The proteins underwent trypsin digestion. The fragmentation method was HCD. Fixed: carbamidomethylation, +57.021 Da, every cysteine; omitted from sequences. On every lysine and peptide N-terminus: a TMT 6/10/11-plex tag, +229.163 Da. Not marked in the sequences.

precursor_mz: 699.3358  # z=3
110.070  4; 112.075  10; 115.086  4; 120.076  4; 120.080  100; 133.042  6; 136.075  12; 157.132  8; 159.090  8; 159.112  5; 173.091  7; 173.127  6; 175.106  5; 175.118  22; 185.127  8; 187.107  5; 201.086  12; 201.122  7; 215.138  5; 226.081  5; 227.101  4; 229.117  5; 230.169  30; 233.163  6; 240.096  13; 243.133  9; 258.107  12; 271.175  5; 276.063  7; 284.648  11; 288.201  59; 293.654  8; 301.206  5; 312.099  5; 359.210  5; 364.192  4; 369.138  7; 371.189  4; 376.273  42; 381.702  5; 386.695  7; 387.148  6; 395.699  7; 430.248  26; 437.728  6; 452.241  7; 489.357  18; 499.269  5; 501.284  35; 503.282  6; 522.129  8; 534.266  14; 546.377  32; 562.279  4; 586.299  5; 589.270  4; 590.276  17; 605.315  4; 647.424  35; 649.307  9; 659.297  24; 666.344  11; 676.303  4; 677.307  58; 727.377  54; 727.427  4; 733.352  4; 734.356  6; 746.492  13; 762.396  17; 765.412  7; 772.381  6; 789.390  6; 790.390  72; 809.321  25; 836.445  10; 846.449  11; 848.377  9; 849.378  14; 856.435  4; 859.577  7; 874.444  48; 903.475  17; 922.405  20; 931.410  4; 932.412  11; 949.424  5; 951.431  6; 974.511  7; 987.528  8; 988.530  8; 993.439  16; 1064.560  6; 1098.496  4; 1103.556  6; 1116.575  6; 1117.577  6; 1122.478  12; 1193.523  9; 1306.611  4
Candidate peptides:
  EACSILAEALCDMDIR, 99%
Mods: only the fixed ones | Chemical formula: C83[13C]4H147N22[15N]O30S3 | Calculated monoisotopic mass: 2094.9951 Da | Error: -4.5 ppm | Explained intensity: 37% | Bond coverage: 13 of 15 | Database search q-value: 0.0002 | Residues the ladder does not order: C11-D12, M13-D14
Annotated peaks:
| m/z | ion |
|---|---|
| 133.042 | imm(C(cam)) |
| 175.118 | y1 |
| 230.169 | tag ion |
| 271.175 | y2-NH3 |
| 288.201 | y2 |
| 359.210 | b1 |
| 430.248 | b2 |
| 522.129 | int(CDMD) |
| 534.266 | y4 |
| 562.279 | a3 |
| 590.276 | b3 |
| 659.297 | b4-H2O |
| 677.307 | b4 |
| 762.396 | a5 |
| 772.381 | b5-H2O |
| 790.390 | b5 |
| 809.321 | y6 |
| 903.475 | b6 |
| 922.405 | y7 |
| 974.511 | b7 |
| 993.439 | y8 |
| 1103.556 | b8 |
| 1122.478 | y9 |
| 1193.523 | y10 |
| 1306.611 | y11 |